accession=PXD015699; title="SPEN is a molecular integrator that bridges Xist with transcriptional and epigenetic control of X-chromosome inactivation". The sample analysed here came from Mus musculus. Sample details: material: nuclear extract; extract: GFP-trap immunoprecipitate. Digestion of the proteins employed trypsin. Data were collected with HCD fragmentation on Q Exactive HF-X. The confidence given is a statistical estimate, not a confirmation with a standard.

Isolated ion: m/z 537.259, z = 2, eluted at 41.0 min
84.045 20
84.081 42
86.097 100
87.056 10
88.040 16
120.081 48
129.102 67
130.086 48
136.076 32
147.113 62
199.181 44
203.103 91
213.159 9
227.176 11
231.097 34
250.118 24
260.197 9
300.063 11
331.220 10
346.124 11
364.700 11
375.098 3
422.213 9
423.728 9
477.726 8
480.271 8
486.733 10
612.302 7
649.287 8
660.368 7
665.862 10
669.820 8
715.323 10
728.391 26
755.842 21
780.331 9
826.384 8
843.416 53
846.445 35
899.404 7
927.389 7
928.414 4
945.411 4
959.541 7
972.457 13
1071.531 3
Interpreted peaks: 203.10 = a2; 129.10 = y1-H2O; 147.11 = y1; 843.42 = y6; 130.09 = y1-NH3; 120.08 = imm(F); 84.08 = imm(K-NH3); 231.10 = b2; 728.39 = y5; 84.05 = imm(E-H2O); 88.04 = imm(D); 972.46 = y7; 364.70 = y5++; 346.12 = b3; 486.73 = y7++; 422.21 = y6++; 780.33 = b6; 649.29 = b5; 826.38 = y6-NH3; 477.73 = y7-H2O++; 927.39 = b7; 899.40 = a7
Possible peptides:
1) TEDFRMFK, probability 99%
Modified residues: none
Theoretical neutral mass: 1072.5012 Da
Intensity explained: 61%
Bond coverage: 6 of 7
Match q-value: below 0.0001
Protein: U2 snRNP-associated SURP motif-containing protein (U2surp, Q6NV83)
Position in protein: 491-498
Neutral mass: 1072.503 Da